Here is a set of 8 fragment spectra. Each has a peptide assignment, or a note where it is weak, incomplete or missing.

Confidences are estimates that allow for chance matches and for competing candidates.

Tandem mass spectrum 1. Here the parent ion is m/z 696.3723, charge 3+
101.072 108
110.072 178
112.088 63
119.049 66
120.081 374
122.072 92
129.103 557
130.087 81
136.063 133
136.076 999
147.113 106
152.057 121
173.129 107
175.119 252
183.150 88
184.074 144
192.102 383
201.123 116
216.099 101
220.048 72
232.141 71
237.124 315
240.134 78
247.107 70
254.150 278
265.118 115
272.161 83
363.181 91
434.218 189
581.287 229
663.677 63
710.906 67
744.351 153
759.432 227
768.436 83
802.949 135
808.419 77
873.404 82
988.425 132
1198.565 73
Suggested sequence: ASLLSPPKPRS[Phospho]PTTALSQR, low or ASLLSPPKPRSPTT[Phospho]ALSQR, very low or ASLLSPPKPRSPTTALS[Phospho]QR, very low or ASLLSPPKPRSPT[Phospho]TALSQR, very low
The doubt is over which residue is modified.
Marked peaks (top candidate):
m/z 175.119: y1
m/z 808.419: y14(2+)
m/z 272.161: b3
m/z 710.906: y13-H3PO4(2+)
m/z 759.432: y14-H3PO4(2+)
m/z 802.949: y15-H3PO4(2+)
m/z 254.150: b3-H2O
m/z 101.072: immonium Q
m/z 112.088: immonium R-NH3

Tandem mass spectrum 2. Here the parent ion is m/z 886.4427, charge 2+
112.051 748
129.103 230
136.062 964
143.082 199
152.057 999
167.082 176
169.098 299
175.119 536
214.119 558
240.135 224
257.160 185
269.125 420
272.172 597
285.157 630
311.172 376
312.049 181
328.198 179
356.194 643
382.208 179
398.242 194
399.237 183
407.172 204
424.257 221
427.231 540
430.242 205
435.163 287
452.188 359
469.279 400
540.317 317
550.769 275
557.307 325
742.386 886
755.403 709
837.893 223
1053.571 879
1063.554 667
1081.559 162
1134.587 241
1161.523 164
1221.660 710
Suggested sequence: AAAAAALAPQT[Phospho]PTPSTPR, high
Modified residues: phosphorylation on T11
Precursor error: +2.4 ppm
Order not fixed by the main ion series: P9-T11, P12-T13, P14-T16
Marked peaks:
m/z 175.119: y1
m/z 272.172: y2
m/z 557.307: y5
m/z 755.403: y7
m/z 1161.523: y10
m/z 143.082: b2
m/z 214.119: b3
m/z 285.157: b4
m/z 356.194: b5
m/z 427.231: b6
m/z 540.317: b7
m/z 1063.554: y10-H3PO4
m/z 1134.587: y11-H3PO4
m/z 257.160: a4
m/z 328.198: a5
m/z 399.237: a6

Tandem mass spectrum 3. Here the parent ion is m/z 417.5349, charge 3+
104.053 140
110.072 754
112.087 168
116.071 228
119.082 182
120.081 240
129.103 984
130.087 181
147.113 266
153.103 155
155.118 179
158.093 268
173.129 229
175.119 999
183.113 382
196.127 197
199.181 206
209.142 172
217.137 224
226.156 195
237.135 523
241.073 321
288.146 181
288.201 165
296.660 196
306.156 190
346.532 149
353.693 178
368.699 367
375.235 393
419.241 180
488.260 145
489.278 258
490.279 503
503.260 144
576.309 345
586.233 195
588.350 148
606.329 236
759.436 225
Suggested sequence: HVSLS[Phospho]ASNSLR, low or HVS[Phospho]LSASNSLR, low
The doubt is over which residue is modified.
Marked peaks (top candidate):
m/z 175.119: y1
m/z 288.201: y2
m/z 375.235: y3
m/z 489.278: y4
m/z 576.309: y5
m/z 237.135: b2
m/z 158.093: y1-NH3
m/z 306.156: b3-H2O
m/z 419.241: b4-H2O
m/z 586.233: b5-H2O
m/z 209.142: a2
m/z 110.072: immonium H
m/z 112.087: immonium R-NH3

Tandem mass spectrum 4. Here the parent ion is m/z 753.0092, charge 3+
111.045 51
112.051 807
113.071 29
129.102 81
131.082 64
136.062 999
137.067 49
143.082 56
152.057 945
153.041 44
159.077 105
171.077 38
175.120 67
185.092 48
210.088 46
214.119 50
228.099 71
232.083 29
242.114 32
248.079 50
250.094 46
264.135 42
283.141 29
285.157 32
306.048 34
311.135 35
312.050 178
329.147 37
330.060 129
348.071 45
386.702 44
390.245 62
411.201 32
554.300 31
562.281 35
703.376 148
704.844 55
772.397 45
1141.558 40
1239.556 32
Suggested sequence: ASSTTGSAAAAAAGGGPTS[Phospho]PSESKR, fairly high
Modified residues: phosphorylation on S19
Precursor error: +1.7 ppm
Order not fixed by the main ion series: A1-S2, S3-A13, G14-S19, P20-E22, S23-K24
Marked peaks:
m/z 175.120: y1
m/z 390.245: y3
m/z 703.376: y6
m/z 1239.556: y12
m/z 159.077: b2
m/z 772.397: y7-H3PO4
m/z 386.702: y7-H3PO4(2+)
m/z 1141.558: y12-H3PO4
m/z 228.099: b3-H2O
m/z 329.147: b4-H2O
m/z 131.082: a2

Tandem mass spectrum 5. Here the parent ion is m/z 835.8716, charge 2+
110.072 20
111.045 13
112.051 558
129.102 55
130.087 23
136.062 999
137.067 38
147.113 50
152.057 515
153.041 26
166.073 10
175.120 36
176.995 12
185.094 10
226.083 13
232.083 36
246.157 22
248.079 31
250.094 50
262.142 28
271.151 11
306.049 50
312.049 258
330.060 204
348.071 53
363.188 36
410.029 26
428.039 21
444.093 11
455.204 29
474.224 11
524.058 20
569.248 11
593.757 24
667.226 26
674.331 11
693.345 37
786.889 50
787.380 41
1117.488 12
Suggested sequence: RNS[Phospho]DNPTITTQTDK, fairly high
Modified residues: phosphorylation on S3
Precursor error: -1.3 ppm
Order not fixed by the main ion series: R1-N2, S3-N5, P6-I8, T9-Q11
Marked peaks:
m/z 147.113: y1
m/z 262.142: y2
m/z 363.188: y3
m/z 693.345: y6
m/z 271.151: b2
m/z 667.226: b5
m/z 129.102: y1-H2O
m/z 130.087: y1-NH3
m/z 474.224: y4-NH3
m/z 455.204: b4-H3PO4
m/z 569.248: b5-H3PO4
m/z 786.889: p-H3PO4(2+)

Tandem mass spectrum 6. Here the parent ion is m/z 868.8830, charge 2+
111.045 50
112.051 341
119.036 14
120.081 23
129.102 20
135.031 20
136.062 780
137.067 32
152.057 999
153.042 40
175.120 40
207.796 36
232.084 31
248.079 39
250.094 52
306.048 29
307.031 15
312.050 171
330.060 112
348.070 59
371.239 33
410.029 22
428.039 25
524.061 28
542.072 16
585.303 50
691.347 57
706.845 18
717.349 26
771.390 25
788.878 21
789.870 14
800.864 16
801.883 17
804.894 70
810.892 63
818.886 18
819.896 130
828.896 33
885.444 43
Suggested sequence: TSS[Phospho]PDRQPPTGPSSSR, low or T[Phospho]SSPDRQPPTGPSSSR, very low or TS[Phospho]SPDRQPPTGPSSSR, very low
The doubt is over which residue is modified.
Marked peaks (top candidate):
m/z 175.120: y1
m/z 691.347: y7
m/z 885.444: y9
m/z 585.303: y11(2+)
m/z 819.896: p-H3PO4(2+)

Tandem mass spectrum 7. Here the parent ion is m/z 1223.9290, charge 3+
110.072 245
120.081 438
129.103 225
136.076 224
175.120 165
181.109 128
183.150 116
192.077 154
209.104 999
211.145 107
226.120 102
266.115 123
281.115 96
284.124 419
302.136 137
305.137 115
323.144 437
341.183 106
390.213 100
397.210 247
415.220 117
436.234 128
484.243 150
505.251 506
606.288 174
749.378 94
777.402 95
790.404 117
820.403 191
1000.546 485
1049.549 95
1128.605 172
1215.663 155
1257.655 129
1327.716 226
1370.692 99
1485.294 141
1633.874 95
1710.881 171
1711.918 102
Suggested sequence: AHNLS[Phospho]PFAPQPSRVS[Phospho]PLPTAALEQPIALSETGGR, medium or AHNLS[Phospho]PFAPQPS[Phospho]RVSPLPTAALEQPIALSETGGR, very low
The doubt is over which residue is modified.
Marked peaks (top candidate):
m/z 175.120: y1
m/z 390.213: y4
m/z 606.288: y6
m/z 790.404: y8
m/z 1000.546: y10
m/z 1128.605: y11
m/z 1257.655: y12
m/z 1710.881: y17
m/z 209.104: b2
m/z 323.144: b3
m/z 436.234: b4
m/z 1327.716: y26-H3PO4(2+)
m/z 1485.294: y29-H3PO4(2+)
m/z 305.137: b3-H2O
m/z 505.251: b5-H3PO4
m/z 749.378: b7-H3PO4
m/z 820.403: b8-H3PO4
m/z 181.109: a2
m/z 183.150: internal-PL-CO
m/z 211.145: internal-PL
m/z 226.120: internal-PQ
m/z 341.183: internal-PTAA
m/z 110.072: immonium H
m/z 120.081: immonium F

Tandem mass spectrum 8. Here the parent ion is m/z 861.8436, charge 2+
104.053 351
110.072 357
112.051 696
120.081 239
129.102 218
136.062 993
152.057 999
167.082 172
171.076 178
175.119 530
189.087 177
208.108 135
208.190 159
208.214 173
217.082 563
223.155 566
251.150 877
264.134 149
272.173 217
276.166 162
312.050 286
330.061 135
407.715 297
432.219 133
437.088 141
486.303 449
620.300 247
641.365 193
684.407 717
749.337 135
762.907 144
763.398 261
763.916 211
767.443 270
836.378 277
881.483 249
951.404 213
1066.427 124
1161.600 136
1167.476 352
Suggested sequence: TDMSS[Phospho]AANT[Phospho]PTPITR, low or TDMS[Phospho]SAANT[Phospho]PTPITR, very low
The doubt is over which residue is modified.
Marked peaks (top candidate):
m/z 175.119: y1
m/z 276.166: y2
m/z 486.303: y4
m/z 684.407: y6
m/z 217.082: b2
m/z 767.443: y7-H3PO4
m/z 881.483: y8-H3PO4
m/z 189.087: a2
m/z 104.053: immonium M

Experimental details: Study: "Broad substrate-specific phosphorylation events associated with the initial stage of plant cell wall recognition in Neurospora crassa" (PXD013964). The sample analysed here came from Neurospora crassa. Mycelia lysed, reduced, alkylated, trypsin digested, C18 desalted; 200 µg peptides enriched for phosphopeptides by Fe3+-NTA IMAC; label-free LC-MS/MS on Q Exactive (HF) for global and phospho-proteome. The digest was prepared with trypsin.